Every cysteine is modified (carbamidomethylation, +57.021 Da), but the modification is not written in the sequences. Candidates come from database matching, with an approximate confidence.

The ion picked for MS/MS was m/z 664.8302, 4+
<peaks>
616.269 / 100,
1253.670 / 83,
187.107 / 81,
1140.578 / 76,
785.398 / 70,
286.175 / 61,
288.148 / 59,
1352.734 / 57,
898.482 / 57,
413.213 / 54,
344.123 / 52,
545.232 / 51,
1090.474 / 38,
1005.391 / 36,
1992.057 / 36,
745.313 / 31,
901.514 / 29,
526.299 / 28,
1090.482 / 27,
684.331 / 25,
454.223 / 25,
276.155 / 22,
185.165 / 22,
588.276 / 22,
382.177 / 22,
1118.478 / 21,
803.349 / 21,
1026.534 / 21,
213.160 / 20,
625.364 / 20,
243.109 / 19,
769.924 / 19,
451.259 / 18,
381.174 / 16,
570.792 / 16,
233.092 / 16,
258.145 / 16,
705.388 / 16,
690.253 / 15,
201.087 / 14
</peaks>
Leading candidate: RMPCAED(-h2o)YLSVVLNQLCVLHEK
Match confidence: fairly confident, 85%
Modifications: dehydration on D7 | Chemical formula: C115H186N32O34S3 | Theoretical neutral mass: 2655.2971 Da | Bond coverage: 16 of 21 | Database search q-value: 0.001 | Protein match: Albumin (ALB, P02768) | Residues: 469-490 | Observed mass: 2655.292 Da
Peak labels:
VL-CO internal 185.165
SV internal 187.107
AE internal 201.087
VL internal 213.160
NQ internal 243.109
y2-H2O 258.145
y2 276.155
SVV internal 286.175
b2 288.148
y3 413.213
y4 526.299
b4 545.232
y9++ 570.792
a5 588.276
b5 616.269
y5 625.364
b6 745.313
y13++ 769.924
y6 785.398
y7 898.482
b8 1005.391
y8 1026.534
a9 1090.482
b9 1118.478
y9 1140.578
y10 1253.670
y11 1352.734

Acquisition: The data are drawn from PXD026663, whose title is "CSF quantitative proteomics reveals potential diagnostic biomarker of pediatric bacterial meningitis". This sample is of Homo sapiens origin. Conditions of this sample: material: cerebrospinal fluid. enzyme=trypsin. Instrument | Q Exactive. Processing: isotope clusters collapsed and converted to charge 1; other peaks left as measured.